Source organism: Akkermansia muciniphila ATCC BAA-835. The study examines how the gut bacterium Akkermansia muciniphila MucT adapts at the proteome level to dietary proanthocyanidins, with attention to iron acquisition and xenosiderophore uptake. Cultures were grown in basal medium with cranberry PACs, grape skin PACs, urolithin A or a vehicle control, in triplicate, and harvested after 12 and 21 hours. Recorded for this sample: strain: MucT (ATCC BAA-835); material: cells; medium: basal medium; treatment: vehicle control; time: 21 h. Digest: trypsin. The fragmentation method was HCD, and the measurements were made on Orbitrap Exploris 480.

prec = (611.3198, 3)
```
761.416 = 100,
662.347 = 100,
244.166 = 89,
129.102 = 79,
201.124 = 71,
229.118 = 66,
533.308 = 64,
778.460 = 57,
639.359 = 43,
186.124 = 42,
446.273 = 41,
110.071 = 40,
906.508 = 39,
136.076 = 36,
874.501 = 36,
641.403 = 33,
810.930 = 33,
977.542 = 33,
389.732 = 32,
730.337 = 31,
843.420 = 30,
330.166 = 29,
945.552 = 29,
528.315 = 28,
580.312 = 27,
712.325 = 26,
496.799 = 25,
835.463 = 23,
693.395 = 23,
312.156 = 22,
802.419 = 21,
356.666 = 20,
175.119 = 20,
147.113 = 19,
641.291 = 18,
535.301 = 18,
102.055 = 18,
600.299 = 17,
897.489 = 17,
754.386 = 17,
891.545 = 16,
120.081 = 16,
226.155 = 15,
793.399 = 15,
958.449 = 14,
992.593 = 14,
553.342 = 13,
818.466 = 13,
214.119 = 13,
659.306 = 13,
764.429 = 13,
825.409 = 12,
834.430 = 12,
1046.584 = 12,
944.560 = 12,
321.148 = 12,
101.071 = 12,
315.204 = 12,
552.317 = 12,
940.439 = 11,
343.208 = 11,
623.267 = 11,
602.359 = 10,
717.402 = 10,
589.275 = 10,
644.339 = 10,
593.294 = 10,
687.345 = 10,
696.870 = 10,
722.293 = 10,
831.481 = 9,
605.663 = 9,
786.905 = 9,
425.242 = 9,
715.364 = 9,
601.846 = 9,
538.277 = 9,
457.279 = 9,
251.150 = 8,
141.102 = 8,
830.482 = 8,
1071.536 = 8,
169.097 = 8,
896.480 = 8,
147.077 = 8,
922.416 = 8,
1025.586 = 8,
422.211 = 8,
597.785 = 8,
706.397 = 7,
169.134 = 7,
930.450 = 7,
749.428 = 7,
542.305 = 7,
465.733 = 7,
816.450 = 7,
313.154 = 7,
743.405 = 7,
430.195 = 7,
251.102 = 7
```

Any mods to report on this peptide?
Negative.

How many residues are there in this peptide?
Peptide length = 19 residues.

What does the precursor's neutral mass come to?
Take the m/z, subtract 1.00728, multiply what remains by 3, and you get 1830.938 Da.

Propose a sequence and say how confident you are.
VEPGTGSSATAIVESGTIR (0.99)

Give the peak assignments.
102.055	imm. E
175.119	y1
186.124	y3-H2O^2
201.124	a2
229.118	b2
446.273	y4
533.308	y5
644.339	y6-H2O
662.347	y6
743.405	y7-H2O
761.416	y7
802.419	y17^2
874.501	y8
930.450	a11
940.439	b11-H2O
958.449	b11
1046.584	y10
1071.536	b12
Likely interfering peptide: DLTLHIAAAAPK (2+), giving y1 147.113, y2 244.166, y3 315.204, b3 330.166, y5 457.279, y6 528.315, b5 580.312, y7 641.403, b6 693.395, b7 764.429, y8 778.460, b8 835.463, y9 891.545, b9 906.508, b10 977.542, y10 992.593